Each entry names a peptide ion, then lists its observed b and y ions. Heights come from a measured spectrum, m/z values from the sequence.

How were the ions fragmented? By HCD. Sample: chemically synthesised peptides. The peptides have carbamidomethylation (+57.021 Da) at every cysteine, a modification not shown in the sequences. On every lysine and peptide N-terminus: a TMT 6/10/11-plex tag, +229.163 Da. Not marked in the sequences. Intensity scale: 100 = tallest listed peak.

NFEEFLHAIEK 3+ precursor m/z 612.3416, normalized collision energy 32
689.440 [100] [y4]; 1009.519 [85] [b6]; 618.402 [84] [y3]; 573.793 [78] [b7^2]; 609.311 [59] [b8^2]
896.435 [59] [b5]; 413.753 [57] [y5^2]; 505.318 [52] [y2]; 749.367 [37] [b4]; 826.498 [24] [y5]
376.276 [22] [y1]; 665.853 [13] [b9^2]; 620.324 [9] [b3]; 730.375 [7] [b10^2]; 543.829 [5] [y7^2]
470.295 [4] [y6^2]; 344.213 [3] [b1]; 491.282 [3] [b2]; 608.350 [2] [y8^2]; 746.406 [2] [y10^2]
939.582 [2] [y6]

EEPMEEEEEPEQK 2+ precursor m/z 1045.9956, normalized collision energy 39
730.430 [100] [y4]; 488.255 [89] [b2]; 359.213 [67] [b1]; 376.276 [44] [y1]; 504.334 [35] [y2]
845.391 [20] [b5]; 859.472 [15] [y5]; 974.434 [15] [b6]; 716.349 [13] [b4]; 585.308 [12] [b3]
1232.519 [12] [b8]; 1103.476 [10] [b7]; 1361.562 [10] [b9]; 988.515 [9] [y6]; 1117.557 [6] [y7]
633.377 [5] [y3]; 1246.600 [5] [y8]; 1603.736 [4] [y11]

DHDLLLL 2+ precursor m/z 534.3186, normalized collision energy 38
355.687 [100] [b4^2]; 597.283 [68] [b3]; 710.367 [41] [b4]; 823.451 [17] [b5]; 245.186 [12] [y2]
412.229 [9] [b5^2]; 482.256 [6] [b2]; 345.197 [5] [b1]; 132.102 [3] [y1]